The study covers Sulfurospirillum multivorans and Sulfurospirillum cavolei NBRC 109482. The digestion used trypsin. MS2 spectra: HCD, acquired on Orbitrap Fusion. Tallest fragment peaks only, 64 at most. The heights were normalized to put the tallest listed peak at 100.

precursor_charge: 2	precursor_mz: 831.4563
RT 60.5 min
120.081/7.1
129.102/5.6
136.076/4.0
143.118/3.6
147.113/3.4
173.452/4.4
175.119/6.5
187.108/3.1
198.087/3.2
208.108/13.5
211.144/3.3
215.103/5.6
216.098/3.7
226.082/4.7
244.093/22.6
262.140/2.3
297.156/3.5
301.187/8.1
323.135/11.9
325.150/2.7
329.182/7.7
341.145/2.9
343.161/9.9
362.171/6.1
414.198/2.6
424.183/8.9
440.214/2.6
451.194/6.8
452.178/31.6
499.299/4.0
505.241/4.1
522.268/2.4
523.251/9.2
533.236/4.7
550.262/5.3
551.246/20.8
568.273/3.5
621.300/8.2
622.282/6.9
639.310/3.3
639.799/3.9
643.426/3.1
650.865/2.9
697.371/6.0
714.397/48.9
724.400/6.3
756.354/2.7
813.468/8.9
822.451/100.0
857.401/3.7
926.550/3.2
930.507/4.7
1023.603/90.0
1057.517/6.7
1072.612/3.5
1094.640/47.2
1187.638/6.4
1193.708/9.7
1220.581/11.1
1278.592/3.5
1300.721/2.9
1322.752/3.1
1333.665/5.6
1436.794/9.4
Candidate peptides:
#1 QPNEVAPIVPPLMTR - 99%
Modifications: none; Monoisotopic mass: 1660.8971 Da; Precursor error: +0.6 ppm; Share of listed intensity explained: 76%; Backbone bonds with an ion: 9 of 14; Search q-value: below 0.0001; Protein: Uncharacterized protein (SMUL_1877, A0AA86AP04); Location: 7-21; Taxon: Sulfurospirillum multivorans; Measured neutral mass: 1660.898 Da
Fragment assignments:
- precursor-H2O++, 822.45
- y9, 1023.60
- y6, 714.40
- y10, 1094.64
- b4-NH3, 452.18
- int NE, 244.09
- b5-NH3, 551.25
- b2-H2O, 208.11
- b3-NH3, 323.14
- int NEV, 343.16
- y11, 1193.71
- y13, 1436.79
- y7, 813.47
- b6-H2O, 621.30
- b6-NH3, 622.28
- b4-H2O, 451.19
- y1, 175.12
- y6-NH3, 697.37
- b5-H2O, 550.26
- int NE-H2O, 226.08
- b9-H2O, 930.51
- int NE-CO, 216.10
- b5, 568.27
- b6, 639.31
- int PI, 211.14
- y8, 926.55
- y12, 1322.75
- int PNE, 341.15
- int NEV-H2O, 325.15
- int NEVA, 414.20
- int PNEV, 440.21